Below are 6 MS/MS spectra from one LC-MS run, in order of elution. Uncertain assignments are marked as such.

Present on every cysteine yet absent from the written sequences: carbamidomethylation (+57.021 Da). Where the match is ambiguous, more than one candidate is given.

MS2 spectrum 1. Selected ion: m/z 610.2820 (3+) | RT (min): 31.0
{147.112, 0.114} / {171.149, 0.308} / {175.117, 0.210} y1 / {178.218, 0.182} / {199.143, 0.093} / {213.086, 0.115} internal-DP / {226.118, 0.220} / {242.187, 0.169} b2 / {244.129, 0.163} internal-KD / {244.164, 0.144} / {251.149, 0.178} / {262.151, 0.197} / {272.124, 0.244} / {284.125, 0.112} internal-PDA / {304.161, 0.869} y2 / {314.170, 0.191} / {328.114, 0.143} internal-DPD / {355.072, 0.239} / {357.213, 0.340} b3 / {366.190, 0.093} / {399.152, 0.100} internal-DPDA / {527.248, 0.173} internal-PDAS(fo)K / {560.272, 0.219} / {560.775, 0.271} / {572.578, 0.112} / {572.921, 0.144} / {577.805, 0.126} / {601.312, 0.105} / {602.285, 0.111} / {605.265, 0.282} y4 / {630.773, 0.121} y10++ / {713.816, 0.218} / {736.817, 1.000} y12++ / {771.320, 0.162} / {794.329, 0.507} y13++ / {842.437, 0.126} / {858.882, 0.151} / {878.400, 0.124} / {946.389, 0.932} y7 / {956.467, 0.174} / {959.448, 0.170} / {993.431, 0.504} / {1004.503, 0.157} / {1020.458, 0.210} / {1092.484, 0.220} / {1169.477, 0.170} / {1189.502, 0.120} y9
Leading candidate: IKDPDAS(fo)KPEDWDER
Match confidence: 0.90
Runners-up: none found
Precursor mass error: -1.8 ppm
Bond coverage: 8 of 14
Protein's organism: Homo sapiens

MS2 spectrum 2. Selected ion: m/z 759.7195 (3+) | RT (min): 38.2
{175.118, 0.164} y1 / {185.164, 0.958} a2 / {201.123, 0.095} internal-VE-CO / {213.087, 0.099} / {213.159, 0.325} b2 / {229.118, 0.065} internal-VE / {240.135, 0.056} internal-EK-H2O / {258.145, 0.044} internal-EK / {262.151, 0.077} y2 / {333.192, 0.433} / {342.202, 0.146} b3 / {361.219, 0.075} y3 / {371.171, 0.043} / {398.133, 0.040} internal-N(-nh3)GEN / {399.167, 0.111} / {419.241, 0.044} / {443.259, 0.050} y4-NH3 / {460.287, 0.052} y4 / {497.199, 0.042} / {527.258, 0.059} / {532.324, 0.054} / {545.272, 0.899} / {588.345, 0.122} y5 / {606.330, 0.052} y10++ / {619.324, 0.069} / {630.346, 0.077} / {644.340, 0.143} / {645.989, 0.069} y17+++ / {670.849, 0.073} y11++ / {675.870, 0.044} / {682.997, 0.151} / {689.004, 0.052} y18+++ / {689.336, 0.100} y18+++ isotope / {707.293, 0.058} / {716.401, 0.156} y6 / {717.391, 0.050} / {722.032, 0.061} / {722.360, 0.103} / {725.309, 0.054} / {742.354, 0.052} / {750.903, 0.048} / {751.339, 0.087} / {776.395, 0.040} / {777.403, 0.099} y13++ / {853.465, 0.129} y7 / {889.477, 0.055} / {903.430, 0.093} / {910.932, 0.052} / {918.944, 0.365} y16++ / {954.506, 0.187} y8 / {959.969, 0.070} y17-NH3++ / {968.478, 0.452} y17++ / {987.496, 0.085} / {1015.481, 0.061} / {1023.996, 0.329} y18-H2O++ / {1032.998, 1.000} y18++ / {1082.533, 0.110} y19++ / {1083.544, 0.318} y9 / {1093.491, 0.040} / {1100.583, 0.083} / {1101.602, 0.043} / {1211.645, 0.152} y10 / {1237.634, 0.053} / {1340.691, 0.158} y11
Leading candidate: LVEVN(-nh3)GENVEKETHQQVVSR
Match confidence: 0.65
Runners-up: none found

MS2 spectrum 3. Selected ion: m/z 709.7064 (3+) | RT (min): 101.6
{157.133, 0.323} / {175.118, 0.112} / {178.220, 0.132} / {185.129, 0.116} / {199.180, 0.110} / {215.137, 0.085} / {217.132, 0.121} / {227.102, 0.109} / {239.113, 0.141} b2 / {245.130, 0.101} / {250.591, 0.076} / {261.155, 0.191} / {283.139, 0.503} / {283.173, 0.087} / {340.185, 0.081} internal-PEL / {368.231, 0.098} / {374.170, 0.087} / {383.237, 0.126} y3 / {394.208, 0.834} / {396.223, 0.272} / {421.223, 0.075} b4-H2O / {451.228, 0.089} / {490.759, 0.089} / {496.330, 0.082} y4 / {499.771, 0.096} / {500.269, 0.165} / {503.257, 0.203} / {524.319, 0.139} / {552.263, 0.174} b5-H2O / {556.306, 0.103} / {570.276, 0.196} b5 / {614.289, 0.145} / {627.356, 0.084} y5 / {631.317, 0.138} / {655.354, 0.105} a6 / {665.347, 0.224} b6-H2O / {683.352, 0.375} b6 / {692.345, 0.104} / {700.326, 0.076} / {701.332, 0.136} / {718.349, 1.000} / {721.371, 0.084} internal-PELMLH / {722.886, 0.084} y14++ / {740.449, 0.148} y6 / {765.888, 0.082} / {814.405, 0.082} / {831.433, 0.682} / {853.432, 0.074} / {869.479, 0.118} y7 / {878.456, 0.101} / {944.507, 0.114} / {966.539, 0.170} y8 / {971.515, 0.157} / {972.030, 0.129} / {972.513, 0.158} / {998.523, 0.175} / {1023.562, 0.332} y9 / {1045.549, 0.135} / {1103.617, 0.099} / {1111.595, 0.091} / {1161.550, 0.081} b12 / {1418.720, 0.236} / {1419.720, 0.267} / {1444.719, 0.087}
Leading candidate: HTVTMIPGD(-h2o)GIGPELMLHVK
Match confidence: 0.85
Runners-up: none found
Precursor mass error: -2.0 ppm
Bond coverage: 10 of 19
Protein's organism: Homo sapiens

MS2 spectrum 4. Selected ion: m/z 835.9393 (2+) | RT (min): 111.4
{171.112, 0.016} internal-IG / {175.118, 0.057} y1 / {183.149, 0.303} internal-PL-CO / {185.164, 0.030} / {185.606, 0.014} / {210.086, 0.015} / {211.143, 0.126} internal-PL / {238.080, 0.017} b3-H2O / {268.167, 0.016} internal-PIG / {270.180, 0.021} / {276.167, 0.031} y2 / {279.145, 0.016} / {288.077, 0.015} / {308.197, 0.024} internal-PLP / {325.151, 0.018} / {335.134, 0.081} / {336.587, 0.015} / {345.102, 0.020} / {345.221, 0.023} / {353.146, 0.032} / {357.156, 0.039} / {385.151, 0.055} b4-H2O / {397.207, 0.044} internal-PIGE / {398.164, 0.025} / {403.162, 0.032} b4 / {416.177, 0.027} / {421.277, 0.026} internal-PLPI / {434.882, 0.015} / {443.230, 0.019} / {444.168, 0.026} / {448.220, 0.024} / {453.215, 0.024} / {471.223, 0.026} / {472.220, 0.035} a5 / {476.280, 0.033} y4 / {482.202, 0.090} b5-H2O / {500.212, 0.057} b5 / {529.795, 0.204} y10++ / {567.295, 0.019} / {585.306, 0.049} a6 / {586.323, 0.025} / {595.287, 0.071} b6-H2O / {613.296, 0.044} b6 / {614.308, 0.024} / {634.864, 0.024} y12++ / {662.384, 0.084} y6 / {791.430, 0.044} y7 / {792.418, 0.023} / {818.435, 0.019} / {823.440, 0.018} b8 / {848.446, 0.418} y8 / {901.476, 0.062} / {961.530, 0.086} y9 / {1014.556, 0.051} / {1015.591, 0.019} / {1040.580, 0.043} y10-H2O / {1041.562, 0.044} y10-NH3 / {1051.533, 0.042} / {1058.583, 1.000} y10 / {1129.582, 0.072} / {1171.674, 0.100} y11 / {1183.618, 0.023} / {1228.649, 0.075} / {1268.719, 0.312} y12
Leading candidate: D(-h2o)GTFPLPIGESVTVTR
Match confidence: 0.60
Runners-up: DGT(-h2o)FPLPIGESVTVTR 0.25
These differ only in where the modification sits.
Protein's organism: Homo sapiens

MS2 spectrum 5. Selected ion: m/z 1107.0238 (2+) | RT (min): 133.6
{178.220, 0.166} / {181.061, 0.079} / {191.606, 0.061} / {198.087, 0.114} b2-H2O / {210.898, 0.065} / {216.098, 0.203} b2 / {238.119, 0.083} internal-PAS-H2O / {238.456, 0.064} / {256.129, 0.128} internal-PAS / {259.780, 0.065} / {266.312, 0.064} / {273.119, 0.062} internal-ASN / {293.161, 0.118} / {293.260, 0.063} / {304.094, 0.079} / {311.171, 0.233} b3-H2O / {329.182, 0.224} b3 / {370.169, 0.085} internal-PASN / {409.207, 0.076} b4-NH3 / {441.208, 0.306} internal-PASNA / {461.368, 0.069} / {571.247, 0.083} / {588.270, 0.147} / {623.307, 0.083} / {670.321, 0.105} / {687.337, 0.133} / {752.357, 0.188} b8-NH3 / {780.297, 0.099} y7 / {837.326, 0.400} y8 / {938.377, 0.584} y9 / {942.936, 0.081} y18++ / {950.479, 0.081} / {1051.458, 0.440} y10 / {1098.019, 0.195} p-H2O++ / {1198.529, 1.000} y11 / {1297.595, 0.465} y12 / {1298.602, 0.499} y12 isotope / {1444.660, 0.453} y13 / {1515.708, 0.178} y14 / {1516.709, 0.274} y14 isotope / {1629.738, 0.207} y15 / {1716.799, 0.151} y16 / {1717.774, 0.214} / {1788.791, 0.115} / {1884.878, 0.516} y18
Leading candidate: QSLPASNAFVFITGCD(-h2o)SGFGR
Match confidence: 0.60
Runners-up: QSLPASNAFVFITGCDS(-h2o)GFGR 0.20
These differ only in where the modification sits.
Protein's organism: Homo sapiens

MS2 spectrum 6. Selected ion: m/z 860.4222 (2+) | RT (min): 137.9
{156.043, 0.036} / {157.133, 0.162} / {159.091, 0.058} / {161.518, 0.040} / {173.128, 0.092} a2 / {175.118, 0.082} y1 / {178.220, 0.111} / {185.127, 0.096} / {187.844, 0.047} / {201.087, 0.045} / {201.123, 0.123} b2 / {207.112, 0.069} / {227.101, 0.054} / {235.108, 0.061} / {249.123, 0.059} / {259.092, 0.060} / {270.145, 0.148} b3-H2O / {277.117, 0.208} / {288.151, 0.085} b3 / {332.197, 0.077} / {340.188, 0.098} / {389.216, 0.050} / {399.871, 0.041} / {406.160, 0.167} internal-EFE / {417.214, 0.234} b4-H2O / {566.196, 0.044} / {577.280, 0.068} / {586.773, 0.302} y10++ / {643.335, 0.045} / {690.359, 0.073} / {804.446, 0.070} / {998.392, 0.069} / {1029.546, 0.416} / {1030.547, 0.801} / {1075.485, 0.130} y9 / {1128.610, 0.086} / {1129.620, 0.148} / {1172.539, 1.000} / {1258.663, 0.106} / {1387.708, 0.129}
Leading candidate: SISFIPPD(-h2o)GEFELMR
Match confidence: 0.25
Runners-up: SISFIPPDGEFE(-h2o)LMR 0.05; SISFIPPDGE(-h2o)FELMR 0.05
These differ only in where the modification sits.

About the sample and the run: The sample derives from Homo sapiens. Recorded for this sample: material: retinal pigment epithelium, organelle-enriched fraction; clinical group: no AMD (Minnesota Grading System stage 1). The sample was digested using trypsin. Which instrument? Orbitrap Fusion Lumos.